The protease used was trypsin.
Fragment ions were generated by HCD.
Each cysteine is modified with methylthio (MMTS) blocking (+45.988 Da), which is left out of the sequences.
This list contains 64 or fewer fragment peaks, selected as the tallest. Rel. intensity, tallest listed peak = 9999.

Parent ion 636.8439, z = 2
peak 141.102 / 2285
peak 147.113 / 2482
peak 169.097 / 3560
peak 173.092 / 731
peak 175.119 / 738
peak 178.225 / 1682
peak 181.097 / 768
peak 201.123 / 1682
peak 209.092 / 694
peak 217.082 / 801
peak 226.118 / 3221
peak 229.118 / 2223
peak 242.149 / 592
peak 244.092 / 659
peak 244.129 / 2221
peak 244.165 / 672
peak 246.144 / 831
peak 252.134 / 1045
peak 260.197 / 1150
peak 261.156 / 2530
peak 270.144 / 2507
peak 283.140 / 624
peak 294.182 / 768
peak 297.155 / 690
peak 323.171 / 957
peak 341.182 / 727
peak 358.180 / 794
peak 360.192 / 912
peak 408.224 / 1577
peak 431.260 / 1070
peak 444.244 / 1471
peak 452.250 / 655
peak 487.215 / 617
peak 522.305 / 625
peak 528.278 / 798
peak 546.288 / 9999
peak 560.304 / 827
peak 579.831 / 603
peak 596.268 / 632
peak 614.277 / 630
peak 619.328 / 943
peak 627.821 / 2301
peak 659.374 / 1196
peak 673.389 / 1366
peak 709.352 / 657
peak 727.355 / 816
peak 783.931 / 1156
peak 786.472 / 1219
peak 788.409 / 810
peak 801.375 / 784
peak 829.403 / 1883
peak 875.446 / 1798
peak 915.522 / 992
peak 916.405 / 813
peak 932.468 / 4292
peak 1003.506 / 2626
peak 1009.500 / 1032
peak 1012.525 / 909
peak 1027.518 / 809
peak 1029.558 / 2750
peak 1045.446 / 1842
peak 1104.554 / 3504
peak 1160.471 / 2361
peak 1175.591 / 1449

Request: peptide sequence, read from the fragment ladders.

With m/z 636.8439 and charge 2+, the precursor has a neutral mass of 1271.673 Da.

y-ion series, C-terminus onward, starting at 19.018 (water plus a proton):
y1 147.113: +128.095 = K
y2 261.156: +114.043 = N
y4 431.260: +170.104 = maybe A + V, or G + L/I; order not shown
y5 560.304: +129.044 = E
y6 673.389: +113.085 = L/I
y7 786.472: +113.083 = L/I
y8 915.522: +129.050 = E
y9 1029.558: +114.036 = N
MH+ - last y ion: 243.12 = maybe D + K, or R + S; order not shown

b ladder, starting at 1.007 for a proton, read from the N-terminus:
b2 244.129: +243.122 = maybe D + K, or R + S; order not shown
b4 487.215: +243.086 = maybe D + Q, or E + N, or G + W; order not shown
b 1012.525: +525.310 = a gap (residues unknown)
Beyond the last b ion, up to the whole peptide (MH+, less water): 242.14 = maybe E + L/I, or K + N; order not shown

Reading, N- to C-terminus: (243.122 Da)NELLE(170.104 Da)NK (unresolved stretches are given as masses). Leu and Ile weigh the same, so both are written L.

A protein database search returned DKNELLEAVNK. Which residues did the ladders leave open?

243.122: DK, 243.122 by calculation
170.104: AV, 170.106 by calculation
Its calculated mass is 1271.672 Da, and the precursor gives 1271.673.

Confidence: very strong
Fragment annotation:
147.113	y1+
226.118	b2-H2O+
244.129	b2+
261.156	y2+
431.260	y4+
487.215	b4+
560.304	y5+
673.389	y6+
786.472	y7+
915.522	y8+
1012.525	b9+
1029.558	y9+
Likely also present: LDEDDYAYAAK, charge 2, m/z 637.28; its peaks: b2+ 229.118, y4+ 452.250, y7+ 801.375, y8+ 916.405, y9+ 1045.446, y10+ 1160.471